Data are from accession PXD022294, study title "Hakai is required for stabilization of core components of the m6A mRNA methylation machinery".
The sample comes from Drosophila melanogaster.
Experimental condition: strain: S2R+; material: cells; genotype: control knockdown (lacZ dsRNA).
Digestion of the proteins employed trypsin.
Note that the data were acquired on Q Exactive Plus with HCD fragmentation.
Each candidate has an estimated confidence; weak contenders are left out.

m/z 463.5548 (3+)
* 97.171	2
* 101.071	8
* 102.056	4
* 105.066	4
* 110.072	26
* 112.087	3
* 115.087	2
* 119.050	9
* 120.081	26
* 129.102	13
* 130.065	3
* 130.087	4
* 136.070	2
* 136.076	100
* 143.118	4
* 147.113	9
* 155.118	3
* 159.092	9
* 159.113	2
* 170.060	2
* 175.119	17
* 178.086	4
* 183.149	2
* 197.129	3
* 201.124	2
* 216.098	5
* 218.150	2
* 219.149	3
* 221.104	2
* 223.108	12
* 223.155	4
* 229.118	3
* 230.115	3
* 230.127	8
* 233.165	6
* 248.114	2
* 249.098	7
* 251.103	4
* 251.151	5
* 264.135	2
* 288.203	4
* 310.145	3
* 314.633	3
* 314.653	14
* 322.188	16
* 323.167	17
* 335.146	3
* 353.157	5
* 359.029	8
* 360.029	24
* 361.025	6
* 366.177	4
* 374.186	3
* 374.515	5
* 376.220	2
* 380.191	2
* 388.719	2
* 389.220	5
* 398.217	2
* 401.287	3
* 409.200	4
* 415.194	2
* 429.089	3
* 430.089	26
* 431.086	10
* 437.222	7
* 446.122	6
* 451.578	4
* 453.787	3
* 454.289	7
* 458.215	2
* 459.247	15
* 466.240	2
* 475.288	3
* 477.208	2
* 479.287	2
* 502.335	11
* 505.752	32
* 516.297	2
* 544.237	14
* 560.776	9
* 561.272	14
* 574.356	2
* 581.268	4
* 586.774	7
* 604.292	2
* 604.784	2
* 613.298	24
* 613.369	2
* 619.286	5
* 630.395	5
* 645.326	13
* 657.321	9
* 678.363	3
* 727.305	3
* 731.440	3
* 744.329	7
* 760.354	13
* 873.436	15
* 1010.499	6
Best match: YSQHLDWHFR, probability 0.99
Monoisotopic mass: 1387.6422 Da
Share of listed intensity explained: 60%
Precursor neutral mass: 1387.643 Da
Peaks accounted for:
101.071: Q immonium
110.072: H immonium
112.087: R-NH3 immonium
120.081: F immonium
136.076: Y immonium
159.092: W immonium
175.119: y1
201.124: LD-CO internal
216.098: SQ internal
223.108: a2
223.155: HL-CO internal
229.118: LD internal
230.127: y3(2+)
251.103: b2
251.151: HL internal
314.653: y4-NH3(2+)
322.188: y2
323.167: y4(2+)
335.146: SQH-H2O internal
353.157: SQH internal
366.177: HLD internal
380.191: y8(3+)
409.200: y9(3+)
437.222: y6(2+)
459.247: y3
466.240: SQHL internal
505.752: y7(2+)
560.776: y8-H2O(2+)
561.272: y8-NH3(2+)
604.292: y9-H2O(2+)
604.784: y9-NH3(2+)
613.298: y9(2+)
645.326: y4
727.305: b6-NH3
744.329: b6
760.354: y5
873.436: y6
1010.499: y7
Probably co-isolated: REEELTQTLLR/3 at m/z 463.26, with y2 288.203, y3 401.287, b3 415.194, y4 502.335, b4 544.237, y5 630.395, b5 657.321, y6 731.440